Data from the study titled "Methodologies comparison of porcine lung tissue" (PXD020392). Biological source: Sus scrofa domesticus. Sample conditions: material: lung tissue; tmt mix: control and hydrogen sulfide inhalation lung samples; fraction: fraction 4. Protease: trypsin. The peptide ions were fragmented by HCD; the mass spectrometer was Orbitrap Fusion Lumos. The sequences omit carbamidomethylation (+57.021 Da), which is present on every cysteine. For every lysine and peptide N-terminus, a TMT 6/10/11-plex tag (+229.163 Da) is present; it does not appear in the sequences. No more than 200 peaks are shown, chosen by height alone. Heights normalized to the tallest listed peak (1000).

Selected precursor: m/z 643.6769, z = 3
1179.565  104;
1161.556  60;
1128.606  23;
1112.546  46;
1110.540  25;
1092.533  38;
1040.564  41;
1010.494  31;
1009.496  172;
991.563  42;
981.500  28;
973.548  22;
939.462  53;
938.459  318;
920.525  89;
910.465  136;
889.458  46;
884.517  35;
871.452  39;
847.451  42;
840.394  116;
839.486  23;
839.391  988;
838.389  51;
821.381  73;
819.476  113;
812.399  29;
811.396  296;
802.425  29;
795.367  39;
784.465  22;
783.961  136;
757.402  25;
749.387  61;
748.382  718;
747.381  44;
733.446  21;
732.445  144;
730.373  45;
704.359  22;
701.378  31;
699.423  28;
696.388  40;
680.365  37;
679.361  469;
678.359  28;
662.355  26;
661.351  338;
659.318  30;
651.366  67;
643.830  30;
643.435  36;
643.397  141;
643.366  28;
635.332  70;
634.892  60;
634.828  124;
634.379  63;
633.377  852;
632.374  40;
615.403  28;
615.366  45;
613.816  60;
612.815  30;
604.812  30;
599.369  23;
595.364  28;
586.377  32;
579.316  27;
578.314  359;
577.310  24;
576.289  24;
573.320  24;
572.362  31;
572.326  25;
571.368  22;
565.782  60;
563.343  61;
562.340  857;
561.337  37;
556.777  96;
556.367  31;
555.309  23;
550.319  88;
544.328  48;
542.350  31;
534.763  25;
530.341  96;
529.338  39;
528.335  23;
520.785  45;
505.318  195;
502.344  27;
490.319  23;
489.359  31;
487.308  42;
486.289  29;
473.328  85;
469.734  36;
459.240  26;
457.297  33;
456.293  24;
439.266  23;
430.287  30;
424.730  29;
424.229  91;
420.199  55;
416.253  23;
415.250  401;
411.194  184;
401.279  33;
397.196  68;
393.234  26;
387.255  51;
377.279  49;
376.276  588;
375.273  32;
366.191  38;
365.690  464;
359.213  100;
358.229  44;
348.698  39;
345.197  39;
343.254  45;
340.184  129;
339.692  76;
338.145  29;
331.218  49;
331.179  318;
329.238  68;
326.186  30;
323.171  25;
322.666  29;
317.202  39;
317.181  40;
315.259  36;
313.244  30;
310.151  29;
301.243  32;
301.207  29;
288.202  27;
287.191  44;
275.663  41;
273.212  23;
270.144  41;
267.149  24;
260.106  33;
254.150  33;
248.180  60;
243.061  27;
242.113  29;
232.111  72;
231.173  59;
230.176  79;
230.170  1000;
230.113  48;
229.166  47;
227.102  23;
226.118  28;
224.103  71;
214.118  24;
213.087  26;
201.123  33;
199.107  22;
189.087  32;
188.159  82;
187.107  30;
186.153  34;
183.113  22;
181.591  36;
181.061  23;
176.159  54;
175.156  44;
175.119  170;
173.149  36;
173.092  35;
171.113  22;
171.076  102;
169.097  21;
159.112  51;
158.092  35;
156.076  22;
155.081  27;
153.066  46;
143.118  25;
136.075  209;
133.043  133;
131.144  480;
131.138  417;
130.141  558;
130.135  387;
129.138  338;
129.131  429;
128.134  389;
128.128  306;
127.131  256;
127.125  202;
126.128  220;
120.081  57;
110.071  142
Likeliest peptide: GQYTCVATSVAGEK
Certainty: 99%
PTMs: only the fixed ones
Chemical formula: C77[13C]8H139N19[15N]2O27S
Monoisotopic mass: 1928.0079 Da
Share of listed intensity explained: 65%
Backbone bonds with an ion: 13 of 13
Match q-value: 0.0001
Residues whose order the peaks leave open: none
Fragment assignments: y1 376.276; y2 505.318; y3 562.340; y4 633.377; y5 732.445; y6 819.476; y7 920.525; y8 991.563; b1 287.191; b2 415.250; b3 578.314; b4 679.361; b5 839.391; b6 938.459; b7 1009.496; b8 1110.540; y2-H2O 487.308; y3-H2O 544.328; y4-H2O 615.366; y8-H2O 973.548; b4-H2O 661.351; b5-H2O 821.381; b8-H2O 1092.533; b9-H2O 1179.565; a2 387.255; a3 550.319; a4 651.366; a5 811.396; a6 910.465; a7 981.500; internal-VA-CO 143.118; internal-AT-H2O 155.081; internal-SV-CO 159.112; internal-SV-H2O 169.097; internal-TS-H2O 171.076; internal-VA 171.113; internal-AT 173.092; internal-SV 187.107; internal-TS 189.087; internal-CV-CO 232.111; internal-CV 260.106; imm(C(cam)) 133.043; imm(Y) 136.075; intact tag 230.170; tag reporter 126.128; tag reporter 127.125; tag reporter 127.131; tag reporter 128.128; tag reporter 128.134; tag reporter 129.131; tag reporter 129.138; tag reporter 130.135; tag reporter 130.141; tag reporter 131.138; tag reporter 131.144; intact tag isotope 231.173; y1 isotope 377.279; b2 isotope 416.253; y3 isotope 563.343; b3 isotope 579.316; y4 isotope 634.379; b4-H2O isotope 662.355; b4 isotope 680.365; y5 isotope 733.446; a5 isotope 812.399; b5 isotope 840.394; b6 isotope 939.462; b7 isotope 1010.494